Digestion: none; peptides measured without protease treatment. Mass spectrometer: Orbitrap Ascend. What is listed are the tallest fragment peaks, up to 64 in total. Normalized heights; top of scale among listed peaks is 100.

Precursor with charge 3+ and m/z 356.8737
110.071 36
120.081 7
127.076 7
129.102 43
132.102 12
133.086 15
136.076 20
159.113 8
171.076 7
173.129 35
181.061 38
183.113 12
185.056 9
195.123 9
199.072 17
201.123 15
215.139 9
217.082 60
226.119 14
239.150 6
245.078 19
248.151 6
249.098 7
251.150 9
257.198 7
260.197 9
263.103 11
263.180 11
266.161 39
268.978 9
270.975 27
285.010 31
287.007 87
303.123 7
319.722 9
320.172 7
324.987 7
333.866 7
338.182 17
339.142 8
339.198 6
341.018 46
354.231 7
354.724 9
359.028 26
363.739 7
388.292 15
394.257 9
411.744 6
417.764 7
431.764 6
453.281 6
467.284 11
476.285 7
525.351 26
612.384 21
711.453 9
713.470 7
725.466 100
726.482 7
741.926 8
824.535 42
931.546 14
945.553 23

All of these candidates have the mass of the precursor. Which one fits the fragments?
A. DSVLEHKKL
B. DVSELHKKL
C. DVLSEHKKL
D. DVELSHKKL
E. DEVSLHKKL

Answer E: DEVSLHKKL. The b and y ion matches total 5 for A, 6 for B, 5 for C, 7 for D and 9 for E.

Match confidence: confident, 99%
Annotated peaks: 110.071: immonium H, 132.102: y1+, 217.082: a2+, 245.078: b2+, 260.197: y2+, 263.180: y4++, 319.722: y5++, 320.172: SLH-H2O internal, 338.182: SLH internal, 354.231: y6-H2O++, 354.724: y6-NH3++, 388.292: y3+, 394.257: HKK internal, 525.351: y4+, 725.466: y6+, 824.535: y7+